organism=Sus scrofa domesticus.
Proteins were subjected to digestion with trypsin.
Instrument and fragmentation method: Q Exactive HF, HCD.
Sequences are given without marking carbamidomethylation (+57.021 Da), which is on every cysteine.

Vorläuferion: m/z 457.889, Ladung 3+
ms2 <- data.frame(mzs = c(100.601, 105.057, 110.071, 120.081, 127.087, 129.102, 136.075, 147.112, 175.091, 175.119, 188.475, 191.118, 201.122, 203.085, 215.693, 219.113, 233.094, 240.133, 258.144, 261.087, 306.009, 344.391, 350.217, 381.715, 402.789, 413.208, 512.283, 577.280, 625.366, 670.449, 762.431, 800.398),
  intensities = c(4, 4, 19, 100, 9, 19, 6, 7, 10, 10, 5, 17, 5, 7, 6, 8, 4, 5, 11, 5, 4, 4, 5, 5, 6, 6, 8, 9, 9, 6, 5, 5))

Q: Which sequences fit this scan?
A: FAMEMHIVHEK - 99%

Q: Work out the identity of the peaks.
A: immonium H at 110.071 | immonium F at 120.081 | y1-H2O at 129.102 | y1 at 147.112 | AM-CO internal at 175.091 | a2 at 191.118 | AM internal at 203.085 | b2 at 219.113 | ME-CO internal at 233.094 | y2-H2O at 258.144 | ME internal at 261.087 | HIV internal at 350.217 | y6++ at 381.715 | y3 at 413.208 | y4 at 512.283 | y9++ at 577.280 | y5 at 625.366 | y6 at 762.431